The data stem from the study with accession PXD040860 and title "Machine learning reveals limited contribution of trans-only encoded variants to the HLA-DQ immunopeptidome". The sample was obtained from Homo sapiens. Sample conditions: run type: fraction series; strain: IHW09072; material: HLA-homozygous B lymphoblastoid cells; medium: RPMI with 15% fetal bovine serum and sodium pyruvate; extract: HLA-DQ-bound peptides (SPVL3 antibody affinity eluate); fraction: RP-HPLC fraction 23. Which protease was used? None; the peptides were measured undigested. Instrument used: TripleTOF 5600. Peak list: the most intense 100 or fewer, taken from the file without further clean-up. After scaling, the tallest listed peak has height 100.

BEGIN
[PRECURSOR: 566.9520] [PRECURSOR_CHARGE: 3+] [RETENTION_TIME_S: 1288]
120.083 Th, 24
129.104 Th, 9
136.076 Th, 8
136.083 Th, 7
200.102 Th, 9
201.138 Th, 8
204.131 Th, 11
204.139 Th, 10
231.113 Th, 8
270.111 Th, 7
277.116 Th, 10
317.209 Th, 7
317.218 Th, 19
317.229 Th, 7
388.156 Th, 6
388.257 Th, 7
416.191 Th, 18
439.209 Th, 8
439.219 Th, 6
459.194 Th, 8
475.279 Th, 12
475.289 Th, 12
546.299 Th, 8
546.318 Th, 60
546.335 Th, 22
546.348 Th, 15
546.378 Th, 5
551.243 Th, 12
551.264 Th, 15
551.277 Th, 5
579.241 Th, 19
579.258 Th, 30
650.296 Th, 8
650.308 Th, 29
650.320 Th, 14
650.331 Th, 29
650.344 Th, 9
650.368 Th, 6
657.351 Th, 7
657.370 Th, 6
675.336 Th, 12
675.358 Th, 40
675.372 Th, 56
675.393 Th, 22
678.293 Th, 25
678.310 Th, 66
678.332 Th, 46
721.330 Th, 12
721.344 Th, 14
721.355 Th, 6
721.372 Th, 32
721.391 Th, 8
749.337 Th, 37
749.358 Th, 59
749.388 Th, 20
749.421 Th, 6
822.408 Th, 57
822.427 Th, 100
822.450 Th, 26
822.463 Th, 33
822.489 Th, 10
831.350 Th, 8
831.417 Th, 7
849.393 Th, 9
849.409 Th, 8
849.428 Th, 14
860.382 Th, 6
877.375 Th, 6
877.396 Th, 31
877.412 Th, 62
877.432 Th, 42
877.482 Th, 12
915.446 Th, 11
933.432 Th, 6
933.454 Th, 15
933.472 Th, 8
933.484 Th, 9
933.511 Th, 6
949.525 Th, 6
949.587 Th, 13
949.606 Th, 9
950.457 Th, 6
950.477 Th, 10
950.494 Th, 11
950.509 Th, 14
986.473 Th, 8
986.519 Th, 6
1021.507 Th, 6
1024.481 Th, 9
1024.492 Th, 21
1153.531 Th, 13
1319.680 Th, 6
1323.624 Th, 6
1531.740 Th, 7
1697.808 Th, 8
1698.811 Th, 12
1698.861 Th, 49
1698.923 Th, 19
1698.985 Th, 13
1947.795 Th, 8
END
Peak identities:
y2 204.131
y3 317.218
y4 388.257
y5 475.289
y6 546.318
y7 675.372
y8 822.427
y9 950.494
b4 416.191
b5 579.258
b6 678.310
b7 749.358
b8 877.412
b8^2 439.209
b9 1024.481
b10 1153.531
y7-H2O 657.351
y9-NH3 933.472
b8-NH3 860.382
immonium F 120.083
immonium Y 136.076
Proposed peptide: SGRDYVAQFEASALGK
P(correct): 0.99
Formula: C74H115N21O25; Error: -1.8 ppm; Backbone bonds with an ion: 11 of 15; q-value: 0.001; Protein: Apolipoprotein A-I (APOA1, P15497); Organism: Bos taurus; Stretches of unproven order: S1-D4, G15-K16